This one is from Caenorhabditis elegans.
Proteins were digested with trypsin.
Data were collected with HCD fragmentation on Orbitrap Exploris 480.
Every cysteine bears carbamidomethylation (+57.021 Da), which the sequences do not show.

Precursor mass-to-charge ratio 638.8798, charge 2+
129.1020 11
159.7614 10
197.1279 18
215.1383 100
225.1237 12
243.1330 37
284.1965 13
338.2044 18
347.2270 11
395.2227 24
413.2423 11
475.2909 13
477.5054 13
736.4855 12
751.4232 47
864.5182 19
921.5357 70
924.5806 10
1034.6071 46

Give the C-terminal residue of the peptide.
Lysine, written K.

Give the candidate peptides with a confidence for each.
#1 EILGLLYQLSK, probability 99%

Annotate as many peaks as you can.
129.10 = y1-H2O | 215.14 = a2 | 225.12 = b2-H2O | 243.13 = b2 | 284.20 = internal-ILG | 338.20 = b3-H2O | 347.23 = y3 | 395.22 = b4-H2O | 413.24 = b4 | 475.29 = y4 | 751.42 = y6 | 864.52 = y7 | 921.54 = y8 | 1034.61 = y9

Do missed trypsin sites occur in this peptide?
None.

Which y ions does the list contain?
y3, y4, y6, y7, y8 and y9.

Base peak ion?
The ion at m/z 215.1383 is a2, corresponding to the first 2 residues (EI), charge 1+, minus CO.